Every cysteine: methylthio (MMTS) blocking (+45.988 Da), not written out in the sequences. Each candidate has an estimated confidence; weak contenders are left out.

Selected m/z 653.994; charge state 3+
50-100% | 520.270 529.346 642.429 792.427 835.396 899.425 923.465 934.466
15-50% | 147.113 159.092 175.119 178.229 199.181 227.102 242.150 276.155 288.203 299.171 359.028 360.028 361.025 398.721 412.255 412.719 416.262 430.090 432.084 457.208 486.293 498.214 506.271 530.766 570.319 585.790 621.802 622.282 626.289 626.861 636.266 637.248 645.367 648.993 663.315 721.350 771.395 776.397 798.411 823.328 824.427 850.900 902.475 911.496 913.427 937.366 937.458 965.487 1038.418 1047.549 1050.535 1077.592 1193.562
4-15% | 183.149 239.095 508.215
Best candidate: GVLQDGEDVLVNVNM[Oxidation]VDK
P(correct): 90%
Mods: oxidation on M15; Formula: C82H138N22O31S; Matched intensity: 17%; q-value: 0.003; Protein match: U4/U6.U5 tri-snRNP-associated protein 1 (Sart1, Q9Z315); Protein positions: 280-297; Organism: Mus musculus
What each peak is:
| m/z | ion |
|---|---|
| 147.113 | y1 |
| 622.282 | y5 |
| 721.350 | y6 |
| 771.395 | y7-64 |
| 835.396 | y7 |
| 913.427 | b9 |
| 934.466 | y8 |
| 1047.549 | y9 |
Likely co-fragmented peptide: RLDLFQEHMFEVLER/3 at m/z 654.67, with y1 175.119, b5 645.367, y6 792.427, b7 902.475, y7 923.465

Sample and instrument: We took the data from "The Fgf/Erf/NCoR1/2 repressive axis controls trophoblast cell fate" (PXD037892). Sample: Mus musculus. Sample conditions: strain: TSGFP trophoblast stem cell line; material: trophoblast stem cells; genotype: Tbl1x-3xFlag overexpression; treatment: PD0325901; dose: 3 µM; extract: anti-FLAG co-immunoprecipitation of nuclear extract, on-bead digest; method: Orbitrap Fusion Lumos. Proteins were digested with trypsin. Fragmentation by HCD.